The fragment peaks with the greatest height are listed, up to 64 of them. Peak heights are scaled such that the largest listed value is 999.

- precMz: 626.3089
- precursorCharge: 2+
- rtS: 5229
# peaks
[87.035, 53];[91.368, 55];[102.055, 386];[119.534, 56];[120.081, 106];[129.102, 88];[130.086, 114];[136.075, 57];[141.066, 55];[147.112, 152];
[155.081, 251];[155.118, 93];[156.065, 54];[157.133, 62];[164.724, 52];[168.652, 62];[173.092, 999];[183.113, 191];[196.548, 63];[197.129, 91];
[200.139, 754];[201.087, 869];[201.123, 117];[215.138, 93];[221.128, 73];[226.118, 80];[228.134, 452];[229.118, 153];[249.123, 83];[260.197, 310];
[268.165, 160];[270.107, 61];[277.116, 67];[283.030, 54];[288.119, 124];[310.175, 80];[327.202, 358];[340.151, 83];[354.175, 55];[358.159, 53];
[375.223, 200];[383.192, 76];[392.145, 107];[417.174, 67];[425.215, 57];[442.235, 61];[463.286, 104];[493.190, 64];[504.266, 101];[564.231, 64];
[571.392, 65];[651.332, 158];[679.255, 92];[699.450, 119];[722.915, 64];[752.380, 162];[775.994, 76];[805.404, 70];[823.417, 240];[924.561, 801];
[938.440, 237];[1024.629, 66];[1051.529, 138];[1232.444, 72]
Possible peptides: {"AELDATFEDLK": "almost certain"}
Chemical formula: C55H86N12O21
Calculated mass: 1250.6030 Da
Matched intensity: 46%
Protein: UDP-glucuronosyltransferase (UGT1A1, A0A671XNX3)
Protein positions: 85-95
Stretches of unproven order: A1-E2
Identified fragments: 173.092 is a2 | 201.087 is b2 | 102.055 is imm. E | 260.197 is y2 | 823.417 is y7 | 938.440 is y8 | 375.223 is y3 | 752.380 is y6 | 651.332 is y5 | 147.112 is y1 | 1051.529 is y9 | 288.119 is int(DAT) | 130.086 is y1-NH3 | 392.145 is int(FED) | 120.081 is imm. F | 504.266 is y4 | 129.102 is y1-H2O | 340.151 is int(ELD-H2O) | 805.404 is y7-H2O | 493.190 is int(TFED) | 270.107 is int(DAT-H2O) | 358.159 is int(ELD)
Probable second peptide in the scan: NLVPQQALVLR, charge 2, m/z 625.88; its peaks: 228.134 is b2 | 327.202 is b3 | 571.392 is y5 | 699.450 is y6 | 924.561 is y8

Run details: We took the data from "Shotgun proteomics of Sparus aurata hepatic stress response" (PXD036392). Taxonomy: Sparus aurata. The sample: material: liver; trial: hypoxia; time: 48 h. Protease: trypsin. Data acquired on Q Exactive.